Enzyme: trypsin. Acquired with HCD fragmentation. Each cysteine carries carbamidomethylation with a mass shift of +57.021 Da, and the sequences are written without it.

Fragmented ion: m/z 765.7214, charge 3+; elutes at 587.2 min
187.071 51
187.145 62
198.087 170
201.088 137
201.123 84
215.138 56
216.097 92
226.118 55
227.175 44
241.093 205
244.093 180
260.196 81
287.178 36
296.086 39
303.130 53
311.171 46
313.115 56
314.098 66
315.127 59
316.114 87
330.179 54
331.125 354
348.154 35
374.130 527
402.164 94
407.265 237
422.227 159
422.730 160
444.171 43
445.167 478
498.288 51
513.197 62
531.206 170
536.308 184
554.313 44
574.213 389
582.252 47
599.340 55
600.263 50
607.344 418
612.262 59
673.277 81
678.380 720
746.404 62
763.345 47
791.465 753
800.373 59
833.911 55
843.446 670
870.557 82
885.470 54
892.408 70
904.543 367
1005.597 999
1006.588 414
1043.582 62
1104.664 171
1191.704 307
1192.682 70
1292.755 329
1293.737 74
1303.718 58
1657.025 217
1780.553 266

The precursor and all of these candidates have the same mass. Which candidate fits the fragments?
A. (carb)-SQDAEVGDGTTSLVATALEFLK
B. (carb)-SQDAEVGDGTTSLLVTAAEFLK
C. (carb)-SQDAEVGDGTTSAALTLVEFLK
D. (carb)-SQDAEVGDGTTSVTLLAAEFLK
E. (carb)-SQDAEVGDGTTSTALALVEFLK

D.

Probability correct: 99%
Peak assignments: 260.196 is y(2)+; 407.265 is y(3)+; 536.308 is y(4)+; 607.344 is y(5)+; 678.380 is y(6)+; 791.465 is y(7)+; 904.543 is y(8)+; 1005.597 is y(9)+; 1104.664 is y(10)+; 1191.704 is y(11)+; 1292.755 is y(12)+; 374.130 is b(3)+; 445.167 is b(4)+; 574.213 is b(5)+; 673.277 is b(6)+; 241.093 is b(2)-H2O+; 187.071 is internal DA; 187.145 is internal TL-CO; 201.088 is internal AE; 201.123 is internal VT; 215.138 is internal TL; 216.097 is internal QD-CO; 227.175 is internal LL; 244.093 is internal QD; 315.127 is internal QDA; 316.114 is internal DAE; 331.125 is internal GDGT; 348.154 is internal AEF; 444.171 is internal QDAE